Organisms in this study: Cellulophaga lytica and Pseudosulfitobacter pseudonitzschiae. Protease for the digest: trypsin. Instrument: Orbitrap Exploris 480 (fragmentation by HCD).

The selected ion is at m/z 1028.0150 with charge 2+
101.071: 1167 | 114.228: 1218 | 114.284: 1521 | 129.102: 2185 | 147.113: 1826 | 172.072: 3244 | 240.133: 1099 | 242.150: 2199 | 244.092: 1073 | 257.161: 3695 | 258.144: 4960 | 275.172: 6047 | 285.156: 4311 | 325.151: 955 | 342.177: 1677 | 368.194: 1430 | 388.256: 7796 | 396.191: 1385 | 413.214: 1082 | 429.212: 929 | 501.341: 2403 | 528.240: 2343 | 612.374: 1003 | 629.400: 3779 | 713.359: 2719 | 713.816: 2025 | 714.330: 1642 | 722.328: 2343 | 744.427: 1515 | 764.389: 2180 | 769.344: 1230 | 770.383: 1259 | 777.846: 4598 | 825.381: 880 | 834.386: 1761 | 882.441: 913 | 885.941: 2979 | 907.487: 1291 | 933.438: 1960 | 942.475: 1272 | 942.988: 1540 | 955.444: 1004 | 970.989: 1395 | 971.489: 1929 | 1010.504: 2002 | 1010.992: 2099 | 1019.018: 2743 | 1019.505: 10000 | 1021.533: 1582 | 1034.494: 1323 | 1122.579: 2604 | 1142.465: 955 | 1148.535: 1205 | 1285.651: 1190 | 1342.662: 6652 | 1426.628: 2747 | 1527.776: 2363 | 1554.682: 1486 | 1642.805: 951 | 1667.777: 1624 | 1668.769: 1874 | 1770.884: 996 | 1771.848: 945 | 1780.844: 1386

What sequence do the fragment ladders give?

The precursor at m/z 1028.0150, charge 2+, has a neutral mass of 2054.015 Da.

y ladder (C-terminus first), start = water + proton (19.018):
y1 147.113: +128.095 = K
y2 275.172: +128.059 = Q
y3 388.256: +113.084 = L/I
y4 501.341: +113.085 = L/I
y5 629.400: +128.059 = Q
y6 744.427: +115.027 = D
y7 907.487: +163.060 = Y
y8 1021.533: +114.046 = N
y9 1122.579: +101.046 = T
y10 1285.651: +163.072 = Y
y11 1342.662: +57.011 = G
y13 1527.776: +185.114 = a gap (could be G + K, in either order)
y14 1642.805: +115.029 = D
Gap between the last y ion and the whole peptide (MH+): 412.22 = a gap (residues unknown)

b series (read from the N-terminus; start 1.007, a proton):
b2 172.072: +171.065 = a gap (could be G + N, in either order)
b3 285.156: +113.084 = L/I
b4 342.177: +57.021 = G
b5 413.214: +71.037 = A
b6 528.240: +115.026 = D
b8 713.359: +185.119 = a gap (could be G + K, in either order)
b9 770.383: +57.024 = G
b10 933.438: +163.055 = Y
b11 1034.494: +101.056 = T
b12 1148.535: +114.041 = N
b14 1426.628: +278.093 = a gap (could be D + Y, or F + M, or M + M(+15.99), in either order)
b15 1554.682: +128.054 = Q
b16 1667.777: +113.095 = L/I
b17 1780.844: +113.067 = L/I
Mass difference, last b ion to MH+ minus H2O: 256.17 = a gap (could be K + Q, in either order)

These singly charged ions give only part of the sequence: (171.065 Da)LGAD(185.119 Da)GYTNYDQLLQK. I and L are not distinguished.

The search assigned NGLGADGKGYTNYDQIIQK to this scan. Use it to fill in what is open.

171.065 = NG (calculated 171.064)
185.119 = GK (calculated 185.116)
The peptide's calculated mass is 2054.007 Da.

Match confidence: 99%
Ion assignments: imm(Q) at 101.071, y1-H2O at 129.102, y1 at 147.113, b2 at 172.072, QI internal at 242.150, DQ internal at 244.092, a3 at 257.161, y2-NH3 at 258.144, y2 at 275.172, b3 at 285.156, b4-NH3 at 325.151, b4 at 342.177, y3 at 388.256, b5-NH3 at 396.191, b5 at 413.214, y4 at 501.341, b6 at 528.240, y5-NH3 at 612.374, y5 at 629.400, b8 at 713.359, b14(2+) at 713.816, y6 at 744.427, y13(2+) at 764.389, b9 at 770.383, b15(2+) at 777.846, b16-H2O(2+) at 825.381, b16(2+) at 834.386, y16(2+) at 885.941, y7 at 907.487, b10 at 933.438, y17(2+) at 942.475, y18(2+) at 970.989, y18(2+) 13C at 971.489, precursor-H2O(2+) at 1019.018, precursor-NH3(2+) at 1019.505, y8 at 1021.533, b11 at 1034.494, y9 at 1122.579, b12 at 1148.535, y10 at 1285.651, y11 at 1342.662, b14 at 1426.628, y13 at 1527.776, b15 at 1554.682, y14 at 1642.805, b16 at 1667.777, b16 13C at 1668.769, y16 at 1770.884, b17 at 1780.844